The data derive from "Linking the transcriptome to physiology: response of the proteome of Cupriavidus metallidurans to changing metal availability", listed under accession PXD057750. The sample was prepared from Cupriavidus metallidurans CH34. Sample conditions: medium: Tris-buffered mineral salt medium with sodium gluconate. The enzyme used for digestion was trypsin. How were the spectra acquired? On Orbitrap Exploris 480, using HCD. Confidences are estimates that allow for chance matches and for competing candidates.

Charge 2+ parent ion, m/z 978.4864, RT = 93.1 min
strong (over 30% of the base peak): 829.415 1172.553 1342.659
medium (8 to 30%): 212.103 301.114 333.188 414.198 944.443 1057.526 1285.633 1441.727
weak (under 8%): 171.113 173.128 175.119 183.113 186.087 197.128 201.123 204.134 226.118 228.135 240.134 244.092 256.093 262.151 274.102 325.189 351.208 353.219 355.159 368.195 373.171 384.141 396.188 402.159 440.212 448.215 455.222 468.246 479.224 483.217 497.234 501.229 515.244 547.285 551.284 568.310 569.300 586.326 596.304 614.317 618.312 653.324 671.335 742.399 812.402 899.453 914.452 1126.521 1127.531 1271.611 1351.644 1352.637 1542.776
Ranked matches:
1. LGAGDTVGIDIDPNAVDASR: 99%
Modified residues: none | Molecular formula: C81H134N24O32 | Calculated monoisotopic mass: 1954.9596 Da | Precursor mass error: -0.7 ppm | Matched intensity: 81% | Cleavages seen: 14 of 19 | Source protein: Ribosomal protein L11 methyltransferase (prmA, Q1LIT8) | Precursor neutral mass: 1954.958 Da | Residues the ladder does not order: L1-G2, A3-D5, P13-A15
Assigned peaks: {"829.42": "y(8)", "1342.66": "y(13)", "1172.55": "y(11)", "333.19": "y(3)", "944.44": "y(9)", "1057.53": "y(10)", "1441.73": "y(14)", "301.11": "GAGD internal", "212.10": "PN internal", "1285.63": "y(12)", "414.20": "b(5)", "497.23": "b(6)-H2O", "175.12": "y(1)", "1542.78": "y(15)", "448.22": "y(4)", "440.21": "IDPN internal", "171.11": "b(2)", "596.30": "b(7)-H2O", "653.32": "b(8)-H2O", "183.11": "TV-H2O internal", "515.24": "b(6)", "201.12": "TV internal", "396.19": "b(5)-H2O", "547.29": "y(5)", "244.09": "AGD internal", "614.32": "b(7)", "274.10": "GDT internal", "671.34": "b(8)", "262.15": "y(2)", "899.45": "b(10)", "373.17": "GDTV internal", "173.13": "TV-CO internal", "256.09": "GDT-H2O internal", "186.09": "NA internal"}